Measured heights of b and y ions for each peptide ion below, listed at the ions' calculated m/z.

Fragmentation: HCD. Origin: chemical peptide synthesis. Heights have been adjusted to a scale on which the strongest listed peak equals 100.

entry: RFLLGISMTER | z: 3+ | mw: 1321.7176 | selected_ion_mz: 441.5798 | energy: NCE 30
peak 175.119 18 (y1) / peak 203.108 1 (y3²⁺) / peak 268.628 1 (y4²⁺) / peak 304.162 5 (y2) / peak 394.245 3 (b7²⁺) / peak 405.209 40 (y3) / peak 417.261 22 (b3) / peak 530.345 9 (b4) / peak 536.250 22 (y4) / peak 587.366 100 (b5) /
peak 623.282 80 (y5) / peak 700.450 18 (b6) / peak 736.366 2 (y6) / peak 787.482 6 (b7) / peak 793.387 7 (y7)

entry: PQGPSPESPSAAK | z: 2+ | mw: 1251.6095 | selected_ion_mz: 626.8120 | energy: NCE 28
peak 147.113 26 (y1) / peak 218.150 12 (y2) / peak 226.119 99 (b2) / peak 283.140 26 (b3) / peak 473.272 13 (y5) / peak 485.746 11 (y10²⁺) / peak 560.304 12 (y6) / peak 578.286 15 (y12²⁺) / peak 693.320 18 (b7) / peak 780.352 16 (b8) /
peak 786.399 27 (y8) / peak 970.484 34 (y10) / peak 1027.505 100 (y11)

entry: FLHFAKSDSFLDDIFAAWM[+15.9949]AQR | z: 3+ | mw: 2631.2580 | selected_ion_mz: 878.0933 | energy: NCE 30
peak 175.119 19 (y1) / peak 261.160 16 (b2) / peak 303.178 9 (y2) / peak 354.168 10 (y5²⁺) / peak 374.215 20 (y3) / peak 398.219 42 (b3) / peak 473.743 5 (b8²⁺) / peak 498.740 7 (y8²⁺) / peak 521.250 26 (y4) / peak 545.287 13 (b4) /
peak 590.793 9 (b10²⁺) / peak 616.324 18 (b5) / peak 647.335 12 (b11²⁺) / peak 704.848 19 (b12²⁺) / peak 707.329 51 (y5) / peak 762.362 100 (b13²⁺) / peak 778.366 72 (y6) / peak 818.904 16 (b14²⁺) / peak 831.451 6 (b7) / peak 849.404 70 (y7) /
peak 927.957 8 (b16²⁺) / peak 946.478 9 (b8) / peak 996.472 86 (y8) / peak 1033.510 8 (b9) / peak 1109.556 7 (y9) / peak 1180.579 10 (b10) / peak 1224.583 6 (y10) / peak 1339.610 15 (y11) / peak 1523.717 8 (b13)

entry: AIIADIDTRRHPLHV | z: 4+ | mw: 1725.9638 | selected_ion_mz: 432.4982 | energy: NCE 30
peak 118.086 3 (y1) / peak 185.128 22 (b2) / peak 255.145 8 (y2) / peak 298.213 1 (b3) / peak 339.202 6 (y8³⁺) / peak 368.229 1 (y3) / peak 415.239 6 (y10³⁺) / peak 453.581 3 (y11³⁺) / peak 453.921 3 (b12³⁺) / peak 465.282 3 (y4) /
peak 477.260 25 (y12³⁺) / peak 508.299 22 (y8²⁺) / peak 514.955 27 (y13³⁺) / peak 565.812 4 (y9²⁺) / peak 602.341 1 (y5) / peak 622.355 19 (y10²⁺) / peak 631.852 1 (b11²⁺) / peak 679.868 49 (y11²⁺) / peak 680.378 35 (b12²⁺) / peak 715.387 100 (y12²⁺) /
peak 758.442 1 (y6) / peak 771.929 2 (y13²⁺)

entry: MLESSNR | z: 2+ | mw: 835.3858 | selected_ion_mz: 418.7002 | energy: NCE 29
peak 175.119 18 (y1) / peak 232.117 1 (y4²⁺) / peak 245.132 14 (b2) / peak 289.162 2 (y2) / peak 353.180 1 (y6²⁺) / peak 374.174 1 (b3) / peak 376.194 6 (y3) / peak 463.226 40 (y4) / peak 592.269 100 (y5) / peak 705.353 38 (y6)

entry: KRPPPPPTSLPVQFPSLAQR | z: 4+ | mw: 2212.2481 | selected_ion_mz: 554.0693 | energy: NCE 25
peak 175.119 4 (y1) / peak 285.203 2 (b2) / peak 288.684 3 (b5²⁺) / peak 303.178 2 (y2) / peak 336.195 72 (y6²⁺) / peak 357.882 1 (b10³⁺) / peak 374.215 7 (y3) / peak 382.256 1 (b3) / peak 390.233 18 (b11³⁺) / peak 409.730 15 (y7²⁺) /
peak 423.256 4 (b12³⁺) / peak 465.942 11 (b13³⁺) / peak 473.759 3 (y8²⁺) / peak 487.299 6 (y4) / peak 514.965 3 (b14³⁺) / peak 523.293 3 (y9²⁺) / peak 536.319 63 (b10²⁺) / peak 571.819 3 (y10²⁺) / peak 574.331 14 (y5) / peak 584.846 8 (b11²⁺) /
peak 634.380 58 (b12²⁺) / peak 671.383 100 (y6) / peak 698.409 78 (b13²⁺) / peak 771.943 26 (b14²⁺) / peak 818.452 23 (y7) / peak 819.454 10 (y15²⁺) / peak 820.470 3 (b15²⁺) / peak 946.510 4 (y8) / peak 1045.579 2 (y9) / peak 1071.631 2 (b10)

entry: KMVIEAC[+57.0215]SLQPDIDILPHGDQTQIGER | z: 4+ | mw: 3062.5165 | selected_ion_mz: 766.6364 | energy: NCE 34
peak 175.119 18 (y1) / peak 181.095 3 (y3²⁺) / peak 260.143 3 (b2) / peak 301.173 3 (b5²⁺) / peak 336.691 8 (b6²⁺) / peak 359.211 10 (b3) / peak 361.183 13 (y3) / peak 416.706 2 (b7²⁺) / peak 460.222 4 (b8²⁺) / peak 472.295 17 (b4) /
peak 474.267 7 (y4) / peak 570.773 28 (y10²⁺) / peak 601.338 23 (b5) / peak 619.300 60 (y11²⁺) / peak 635.322 14 (y17³⁺) / peak 672.375 23 (b6) / peak 675.842 15 (y12²⁺) / peak 703.373 6 (y6) / peak 732.384 6 (y13²⁺) / peak 789.897 11 (y14²⁺) /
peak 831.432 16 (y7) / peak 832.406 18 (b7) / peak 846.439 11 (y15²⁺) / peak 903.953 8 (y16²⁺) / peak 919.438 35 (b8) / peak 946.459 6 (y8) / peak 952.479 36 (y17²⁺) / peak 1003.480 27 (y9) / peak 1032.522 20 (b9) / peak 1140.539 11 (y10) /
peak 1160.580 11 (b10) / peak 1237.592 100 (y11) / peak 1350.676 15 (y12) / peak 1463.760 3 (y13)

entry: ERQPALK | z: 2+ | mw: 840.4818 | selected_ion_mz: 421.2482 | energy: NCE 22
peak 147.113 38 (y1) / peak 260.197 24 (y2) / peak 291.653 6 (b5²⁺) / peak 582.299 40 (b5) / peak 695.383 100 (b6) / peak 712.446 3 (y6)